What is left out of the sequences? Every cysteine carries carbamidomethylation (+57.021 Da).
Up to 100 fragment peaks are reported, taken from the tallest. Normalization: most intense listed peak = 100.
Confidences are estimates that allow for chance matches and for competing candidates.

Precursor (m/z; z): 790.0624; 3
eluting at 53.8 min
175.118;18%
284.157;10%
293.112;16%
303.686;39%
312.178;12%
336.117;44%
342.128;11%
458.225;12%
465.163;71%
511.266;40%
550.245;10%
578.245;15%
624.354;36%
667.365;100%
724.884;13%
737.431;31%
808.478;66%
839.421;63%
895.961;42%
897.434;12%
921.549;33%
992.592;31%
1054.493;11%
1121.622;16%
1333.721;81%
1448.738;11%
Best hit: unknown
Neutral mass: 2367.165 Da

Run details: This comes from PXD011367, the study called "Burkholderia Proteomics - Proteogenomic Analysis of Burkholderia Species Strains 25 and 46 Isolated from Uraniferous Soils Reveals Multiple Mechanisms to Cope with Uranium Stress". Species sampled: Burkholderia sp. H5.7(2011). Proteolysis: trypsin. The instrument used was Q Exactive.